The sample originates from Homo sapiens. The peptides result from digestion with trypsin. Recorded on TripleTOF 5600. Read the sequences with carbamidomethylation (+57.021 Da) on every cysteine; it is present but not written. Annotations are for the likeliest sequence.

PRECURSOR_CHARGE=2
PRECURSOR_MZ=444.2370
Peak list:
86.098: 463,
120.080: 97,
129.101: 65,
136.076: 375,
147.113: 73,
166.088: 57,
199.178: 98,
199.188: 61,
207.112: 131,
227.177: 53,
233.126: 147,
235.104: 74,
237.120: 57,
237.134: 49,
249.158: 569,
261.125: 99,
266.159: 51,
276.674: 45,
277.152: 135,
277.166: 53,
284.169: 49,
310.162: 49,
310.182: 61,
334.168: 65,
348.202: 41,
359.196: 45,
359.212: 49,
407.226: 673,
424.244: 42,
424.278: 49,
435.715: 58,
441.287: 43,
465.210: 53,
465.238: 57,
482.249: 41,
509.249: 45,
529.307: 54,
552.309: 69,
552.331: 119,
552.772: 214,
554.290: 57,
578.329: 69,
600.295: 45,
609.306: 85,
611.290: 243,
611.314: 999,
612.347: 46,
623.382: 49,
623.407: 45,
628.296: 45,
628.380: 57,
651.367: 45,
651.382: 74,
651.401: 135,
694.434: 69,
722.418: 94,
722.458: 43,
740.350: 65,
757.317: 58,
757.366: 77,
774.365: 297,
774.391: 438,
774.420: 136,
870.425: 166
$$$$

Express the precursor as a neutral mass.
Mass (neutral) 886.459 Da, computed as (m/z − 1.00728) × 2.

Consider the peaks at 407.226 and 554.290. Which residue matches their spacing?
The gap is 147.064, which matches phenylalanine (F), residue mass 147.068.

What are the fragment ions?
147.113 y1 +K
310.182 y2 +Y
407.226 y3 +P
554.290 y4 +F
611.314 y5 +G
774.391 y6 +Y
277.152 b2 +LY
334.168 b3 +G
129.101 y1-H2O
757.366 y6-NH3
249.158 a2
435.715 prec-NH3²⁺
465.210 int YGFP
86.098 L/I immonium
120.080 F immonium
136.076 Y immonium

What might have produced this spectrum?
LYGFPYK
Posterior probability: 99%